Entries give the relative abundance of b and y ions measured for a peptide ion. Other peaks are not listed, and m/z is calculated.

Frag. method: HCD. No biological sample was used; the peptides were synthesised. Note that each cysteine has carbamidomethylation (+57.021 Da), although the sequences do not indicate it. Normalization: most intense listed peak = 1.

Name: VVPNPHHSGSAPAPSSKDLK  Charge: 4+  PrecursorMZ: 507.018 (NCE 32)
147.113 : 0.14 y1
199.144 : 0.45 b2
260.197 : 0.59 y2
375.224 : 0.06 y3
387.721 : 0.56 y7++
461.241 : 0.01 y14+++
471.766 : 0.26 y9++
503.319 : 0.03 y4
506.927 : 0.04 y15+++
539.278 : 0.12 y16+++
577.292 : 0.04 y17+++
590.351 : 0.10 y5
609.643 : 0.28 y18+++
622.828 : 0.04 y13++
677.383 : 0.17 y6
691.357 : 0.12 y14++
759.887 : 0.06 y15++
774.436 : 1.00 y7
808.413 : 0.32 y16++
845.473 : 0.16 y8
865.434 : 0.03 y17++
942.525 : 0.31 y9
1013.563 : 0.02 y10
1157.616 : 0.02 y12
1244.648 : 0.04 y13
1381.707 : 0.02 y14

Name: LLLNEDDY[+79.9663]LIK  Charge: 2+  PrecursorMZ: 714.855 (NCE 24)
147.113 : 0.13 y1
227.175 : 0.87 b2
260.197 : 0.06 y2
340.259 : 0.17 b3
373.281 : 0.03 y3
454.302 : 0.07 b4
545.229 : 0.09 y8++
583.345 : 0.05 b5
601.771 : 1.00 y9++
616.311 : 0.05 y4
658.313 : 0.25 y10++
698.372 : 0.02 b6
731.338 : 0.07 y5
813.399 : 0.02 b7
846.365 : 0.26 y6
975.407 : 0.22 y7
1056.429 : 0.04 b8
1089.450 : 0.73 y8
1169.513 : 0.05 b9
1202.534 : 0.65 y9
1282.597 : 0.04 b10
1315.618 : 0.03 y10

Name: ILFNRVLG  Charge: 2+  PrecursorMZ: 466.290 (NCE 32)
227.175 : 0.11 b2
353.206 : 0.02 y6++
444.293 : 0.02 y4
558.336 : 0.16 y5
644.388 : 0.02 b5
705.404 : 1.00 y6
818.488 : 0.33 y7

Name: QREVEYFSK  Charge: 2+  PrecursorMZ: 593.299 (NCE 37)
147.113 : 0.41 y1
234.145 : 0.70 y2
285.167 : 0.07 b2
321.664 : 0.06 b5++
381.213 : 0.15 y3
403.196 : 0.02 b6++
414.210 : 0.08 b3
513.278 : 0.11 b4
544.277 : 0.07 y4
642.321 : 1.00 b5
673.319 : 0.03 y5
772.388 : 0.02 y6
805.384 : 0.65 b6
901.430 : 0.02 y7
952.452 : 0.18 b7
1039.484 : 0.07 b8

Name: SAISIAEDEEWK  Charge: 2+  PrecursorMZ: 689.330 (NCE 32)
147.113 : 0.08 y1
159.076 : 0.31 b2
272.160 : 0.30 b3
333.192 : 0.40 y2
359.193 : 0.22 b4
462.235 : 0.11 y3
472.277 : 0.02 b5
510.238 : 0.02 y8++
591.277 : 0.17 y4
706.304 : 0.18 y5
835.347 : 0.29 y6
906.384 : 1.00 y7
1019.468 : 0.31 y8
1106.500 : 0.82 y9
1219.584 : 0.07 y10

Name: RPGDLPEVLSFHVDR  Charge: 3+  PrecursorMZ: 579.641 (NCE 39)
175.119 : 0.38 y1
254.161 : 0.02 b2
263.640 : 0.24 y4++
270.150 : 0.02 b5++
290.146 : 0.08 y2
318.677 : 0.07 b6++
337.174 : 0.05 y5++
380.690 : 0.06 y6++
383.198 : 0.05 b7++
389.214 : 0.22 y3
426.210 : 0.54 b4
432.732 : 0.03 b8++
437.233 : 0.03 y7++
526.273 : 0.30 y4
539.294 : 0.60 b5
636.346 : 0.01 b6
673.342 : 0.22 y5
760.374 : 0.62 y6
765.389 : 1.00 b7
864.457 : 0.29 b8
873.458 : 0.31 y7
972.526 : 0.08 y8
977.541 : 0.03 b9
1064.573 : 0.03 b10
1101.569 : 0.04 y9
1198.621 : 0.02 y10
1211.642 : 0.02 b11

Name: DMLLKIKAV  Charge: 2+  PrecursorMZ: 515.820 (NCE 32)
118.086 : 0.19 y1
189.123 : 0.32 y2
247.075 : 1.00 b2
317.218 : 0.53 y3
336.244 : 0.06 y6++
360.159 : 0.48 b3
392.786 : 0.28 y7++
430.302 : 0.36 y4
457.281 : 0.16 b8++
458.307 : 0.14 y8++
473.243 : 0.14 b4
558.397 : 0.51 y5
601.338 : 0.04 b5
671.481 : 0.54 y6
714.422 : 0.23 b6
784.565 : 0.35 y7
842.517 : 0.08 b7
913.554 : 0.07 b8

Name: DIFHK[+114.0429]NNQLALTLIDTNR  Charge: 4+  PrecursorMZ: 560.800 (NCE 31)
175.119 : 0.04 y1
229.118 : 0.07 b2
253.122 : 0.01 y4++
289.162 : 0.03 y2
309.664 : 0.08 y5++
366.206 : 0.02 y6++
390.210 : 0.30 y3
492.238 : 0.01 b7++
505.237 : 1.00 y4
513.246 : 0.01 b4
556.268 : 0.05 b8++
612.810 : 0.08 b9++
618.321 : 0.57 y5
648.328 : 0.17 b10++
689.360 : 0.01 b17+++
704.870 : 0.10 b11++
731.405 : 0.13 y6
755.383 : 0.16 b5
811.936 : 0.03 b13++
832.452 : 0.05 y7
945.536 : 0.01 y8
983.469 : 0.01 b7
1111.528 : 0.02 b8
1224.612 : 0.02 b9
1295.649 : 0.01 b10

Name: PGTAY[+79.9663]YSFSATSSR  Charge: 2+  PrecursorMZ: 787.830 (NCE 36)
155.081 : 0.62 b2
175.119 : 1.00 y1
256.129 : 0.57 b3
327.166 : 0.36 b4
349.183 : 0.11 y3
450.231 : 0.40 y4
521.268 : 0.14 y5
608.300 : 0.59 y6
755.368 : 0.36 y7
842.400 : 0.97 y8
1005.464 : 0.18 y9
1248.493 : 0.71 y10
1319.530 : 0.25 y11
1420.578 : 0.11 y12

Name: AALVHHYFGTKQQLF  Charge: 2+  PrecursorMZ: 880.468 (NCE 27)
256.166 : 0.24 b3
492.293 : 0.33 b5
629.352 : 0.29 b6
663.382 : 0.10 y5
677.357 : 0.19 b12++
703.354 : 0.24 y11++
741.386 : 0.48 b13++
792.415 : 0.24 b7
797.928 : 1.00 b14++
821.452 : 0.14 y7
939.484 : 0.29 b8
968.520 : 0.19 y8
996.505 : 0.14 b9
1097.553 : 0.10 b10
1131.583 : 0.14 y9
1225.648 : 0.14 b11
1268.642 : 0.33 y10
1405.701 : 0.10 y11

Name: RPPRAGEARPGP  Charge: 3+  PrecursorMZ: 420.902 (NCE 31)
116.071 : 0.28 y1
173.092 : 0.18 y2
254.161 : 0.41 b2
270.145 : 0.29 y3
289.680 : 0.02 b5++
351.214 : 0.03 b3
382.712 : 0.16 b7++
418.230 : 0.14 b8++
426.246 : 0.06 y4
455.746 : 0.06 y9++
496.281 : 0.10 b9++
497.283 : 0.29 y5
504.273 : 0.82 y10++
552.799 : 1.00 y11++
626.326 : 0.09 y6
683.347 : 0.18 y7
754.384 : 0.16 y8

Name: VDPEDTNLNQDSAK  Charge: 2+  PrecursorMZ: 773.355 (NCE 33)
147.113 : 0.11 y1
215.103 : 0.09 b2
218.150 : 0.08 y2
305.182 : 0.19 y3
420.209 : 0.15 y4
548.267 : 0.10 y5
662.310 : 0.34 y6
666.307 : 1.00 y12++
723.821 : 0.03 y13++
775.394 : 0.16 y7
884.400 : 0.01 b8
889.437 : 0.19 y8
990.485 : 0.20 y9
1105.512 : 0.36 y10
1234.555 : 0.15 y11
1331.607 : 0.10 y12

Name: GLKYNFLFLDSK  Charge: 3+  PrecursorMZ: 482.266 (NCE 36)
147.113 : 0.23 y1
171.113 : 0.04 b2
234.145 : 1.00 y2
299.208 : 0.03 b3
349.172 : 0.56 y3
462.256 : 0.41 y4
576.314 : 0.30 b5
609.324 : 0.86 y5
722.408 : 0.12 y6
723.382 : 0.38 b6
836.466 : 0.02 b7